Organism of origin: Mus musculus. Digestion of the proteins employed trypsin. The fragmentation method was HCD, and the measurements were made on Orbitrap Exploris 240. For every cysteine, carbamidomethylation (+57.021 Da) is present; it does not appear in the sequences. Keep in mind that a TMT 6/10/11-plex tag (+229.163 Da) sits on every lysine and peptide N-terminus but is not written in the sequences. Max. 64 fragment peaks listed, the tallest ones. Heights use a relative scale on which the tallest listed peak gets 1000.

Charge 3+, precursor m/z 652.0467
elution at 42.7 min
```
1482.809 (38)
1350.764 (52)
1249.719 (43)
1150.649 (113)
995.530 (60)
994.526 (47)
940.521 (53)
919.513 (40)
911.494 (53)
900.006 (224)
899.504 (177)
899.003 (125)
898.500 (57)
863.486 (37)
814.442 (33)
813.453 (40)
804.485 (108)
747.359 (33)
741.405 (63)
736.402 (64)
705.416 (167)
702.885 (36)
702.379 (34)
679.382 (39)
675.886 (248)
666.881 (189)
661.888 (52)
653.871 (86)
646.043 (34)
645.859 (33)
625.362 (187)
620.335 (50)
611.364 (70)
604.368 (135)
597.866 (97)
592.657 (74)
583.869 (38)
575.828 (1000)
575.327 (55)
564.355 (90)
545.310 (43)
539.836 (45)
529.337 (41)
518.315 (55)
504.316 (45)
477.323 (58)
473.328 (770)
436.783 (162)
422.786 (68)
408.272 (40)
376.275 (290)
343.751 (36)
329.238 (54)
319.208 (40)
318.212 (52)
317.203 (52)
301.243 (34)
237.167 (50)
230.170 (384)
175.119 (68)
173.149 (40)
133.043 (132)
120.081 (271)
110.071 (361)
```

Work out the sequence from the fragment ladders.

Neutral mass 1953.118 Da (precursor m/z 652.0467, 3+).

y ladder (C-terminus first), start = water + proton (19.018):
y1 376.275: +357.257 = K(+229.16)
y2 473.328: +97.053 = P
y3 604.368: +131.040 = M
y4 705.416: +101.048 = T
y5 804.485: +99.069 = V
y6 919.513: +115.028 = D
What remains between the final y ion and the whole peptide (MH+)? 1034.61 = a gap, not read here

b series from the N-terminal end, starting value H+ (1.007):
b1 329.238: +328.231 = V with the terminal +229.16
b? 1150.649: +821.411 = a gap, not read here
b? 1249.719: +99.070 = V
b? 1350.764: +101.045 = T
Last b -> MH+ - H2O (whole peptide): 585.35 = a gap, not read here

From b 329.238, y 919.513 and the neutral mass: 706.38 = a gap, not read here

Putting the steps together: V<706.38>DVTMPK. This is not a full sequence.

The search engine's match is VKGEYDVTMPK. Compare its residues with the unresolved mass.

- K[TMT6plex]GEY: calculated 706.385, observed 706.38
Total: 1953.121 Da calculated, 1953.118 Da from the precursor.

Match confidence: firm, 99%
Peak identities: y1 = 376.275 | y2 = 473.328 | y2^2 = 237.167 | y3 = 604.368 | y4 = 705.416 | y5 = 804.485 | y6 = 919.513 | y10^2 = 813.453 | b1 = 329.238 | b2^2 = 343.751 | b4^2 = 436.783 | b5^2 = 518.315 | b6 = 1150.649 | b6^2 = 575.828 | b7 = 1249.719 | b7^2 = 625.362 | b8 = 1350.764 | b8^2 = 675.886 | b9^2 = 741.405 | b8-H2O^2 = 666.881 | a1 = 301.243 | parent-H2O^3 = 646.043 | whole tag = 230.170